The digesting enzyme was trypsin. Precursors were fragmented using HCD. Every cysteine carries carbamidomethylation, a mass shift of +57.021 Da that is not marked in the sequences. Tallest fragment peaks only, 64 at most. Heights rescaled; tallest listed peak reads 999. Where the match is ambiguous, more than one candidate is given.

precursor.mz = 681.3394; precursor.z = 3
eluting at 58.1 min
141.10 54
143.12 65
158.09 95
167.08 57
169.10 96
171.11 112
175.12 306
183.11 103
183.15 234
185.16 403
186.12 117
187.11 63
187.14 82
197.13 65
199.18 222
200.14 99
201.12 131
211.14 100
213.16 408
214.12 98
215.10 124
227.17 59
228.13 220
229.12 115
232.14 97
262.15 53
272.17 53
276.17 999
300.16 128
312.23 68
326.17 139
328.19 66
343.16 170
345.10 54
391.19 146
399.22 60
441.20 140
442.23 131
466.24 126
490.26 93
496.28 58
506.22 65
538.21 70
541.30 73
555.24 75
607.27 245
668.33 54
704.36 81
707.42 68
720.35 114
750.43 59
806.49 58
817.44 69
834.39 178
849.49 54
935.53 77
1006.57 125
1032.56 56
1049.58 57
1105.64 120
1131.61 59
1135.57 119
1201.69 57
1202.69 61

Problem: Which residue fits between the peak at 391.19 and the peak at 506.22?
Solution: Measured gap 115.03 versus residue mass 115.03: a match to aspartate (D).

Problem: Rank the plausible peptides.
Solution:
1. VDLNVPLDDNLNITDDTR [high, 99%]

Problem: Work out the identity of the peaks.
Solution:
y1-NH3: 158.09
y1: 175.12
a2: 187.11
b2: 215.10
y2: 276.17
int(PLD): 326.17
b3: 328.19
int(DLN): 343.16
int(DDN): 345.10
y3: 391.19
int(PLDD): 441.20
b4: 442.23
y4: 506.22
b5: 541.30
int(PLDDN): 555.24
y5: 607.27
int(PLDDNL): 668.33
y6: 720.35
y7: 834.39

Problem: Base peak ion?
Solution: The ion observed at m/z 276.17 is y2. It represents the last 2 residues (TR), charge 1+.

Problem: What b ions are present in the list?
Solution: b2, b3, b4 and b5.